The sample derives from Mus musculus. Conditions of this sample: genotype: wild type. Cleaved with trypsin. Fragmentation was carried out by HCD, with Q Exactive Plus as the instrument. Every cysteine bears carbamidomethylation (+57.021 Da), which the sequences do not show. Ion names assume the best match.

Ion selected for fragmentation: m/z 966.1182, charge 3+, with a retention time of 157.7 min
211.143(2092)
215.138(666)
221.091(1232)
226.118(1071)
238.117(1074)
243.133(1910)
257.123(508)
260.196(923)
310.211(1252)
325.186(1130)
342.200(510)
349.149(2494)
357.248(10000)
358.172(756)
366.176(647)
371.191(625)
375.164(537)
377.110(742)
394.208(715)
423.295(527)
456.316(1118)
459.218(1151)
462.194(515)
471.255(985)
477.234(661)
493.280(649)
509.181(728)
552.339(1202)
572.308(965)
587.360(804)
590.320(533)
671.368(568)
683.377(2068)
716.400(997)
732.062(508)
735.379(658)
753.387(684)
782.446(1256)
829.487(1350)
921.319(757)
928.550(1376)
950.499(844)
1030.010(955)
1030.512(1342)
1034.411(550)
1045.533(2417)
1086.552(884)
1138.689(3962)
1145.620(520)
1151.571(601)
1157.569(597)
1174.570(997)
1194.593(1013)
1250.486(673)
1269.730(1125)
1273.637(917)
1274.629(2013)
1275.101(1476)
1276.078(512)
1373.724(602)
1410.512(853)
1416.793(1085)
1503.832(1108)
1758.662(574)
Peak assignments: 260.196 y2 +LK | 357.248 y3 +P | 456.316 y4 +V | 587.360 y5 +M | 716.400 y6 +E | 829.487 y7 +L | 928.550 y8 +V | 1138.689 y10 +PI | 1269.730 y11 +M | 1416.793 y12 +F | 1503.832 y13 +S | 1030.010 y18(2+) | 1086.552 y19(2+) +I | 1194.593 y21(2+) +SE | 221.091 b2 +YG | 349.149 b3 +Q | 509.181 b4 +C | 1758.662 b15 | 211.143 PI internal | 215.138 EI-CO internal | 243.133 EI internal | 310.211 PIV internal | 342.200 VLE internal | 377.110 CSE internal | 423.295 PIVL internal | 552.339 PIVLE internal | 683.377 PIVLEM internal | 1030.512 y18(2+) 13C
Peptide: YGQCSEICGSNHSFMPIVLEMVPLK
Assignment confidence: near certain
Formula: C126H198N32O38S4
Theoretical neutral mass: 2895.3428 Da
Explained intensity: 59%
Cleavages seen: 16 of 24
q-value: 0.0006
Precursor neutral mass: 2895.333 Da
Specificity: one end was not made by the enzyme
Order taken from the database: Y1-G2, S5-E6, C8-H12, P16-I17, L24-K25